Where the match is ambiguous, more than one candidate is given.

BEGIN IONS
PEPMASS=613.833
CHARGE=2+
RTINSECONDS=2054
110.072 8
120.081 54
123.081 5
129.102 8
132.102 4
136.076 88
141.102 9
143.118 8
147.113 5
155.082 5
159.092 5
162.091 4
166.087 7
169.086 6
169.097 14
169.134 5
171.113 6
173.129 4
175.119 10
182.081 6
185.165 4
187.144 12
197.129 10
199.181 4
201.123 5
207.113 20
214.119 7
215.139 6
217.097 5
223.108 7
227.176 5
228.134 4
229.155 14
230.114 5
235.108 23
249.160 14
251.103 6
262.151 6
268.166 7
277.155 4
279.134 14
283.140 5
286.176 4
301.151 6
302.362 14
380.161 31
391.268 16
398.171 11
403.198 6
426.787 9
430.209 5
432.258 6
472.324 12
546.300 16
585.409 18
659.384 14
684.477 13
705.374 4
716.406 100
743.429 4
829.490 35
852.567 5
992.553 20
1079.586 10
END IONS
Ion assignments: 175.119 [y1 +R], 262.151 [y2 +S], 432.258 [y4 +AV], 546.300 [y5 +N], 659.384 [y6 +L], 716.406 [y7 +G], 829.490 [y8 +L], 992.553 [y9 +Y], 1079.586 [y10 +S], 235.108 [b2 +FS], 398.171 [b3 +Y], 217.097 [b2-H2O], 380.161 [b3-H2O], 207.113 [a2], 143.118 [int LG-CO], 171.113 [int LG], 223.108 [int SY-CO], 228.134 [int LN], 249.160 [int YL-CO], 251.103 [int SY], 277.155 [int YL], 120.081 [imm F], 136.076 [imm Y]
Candidate peptides:
  FSYLGLNAVSR, probability 99%
Modified residues: none
Elemental formula: C56H87N15O16
Bond coverage: 9 of 10
From protein: NADH-quinone oxidoreductase (JBJ86_04390, A0AAN5PEI8)
Location: 262-272
Protein's organism: Legionella pneumophila
Residues whose order the peaks leave open: A8-V9

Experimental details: Source organism: Legionella pneumophila. Digested with trypsin. Which instrument and fragmentation? Q Exactive and HCD.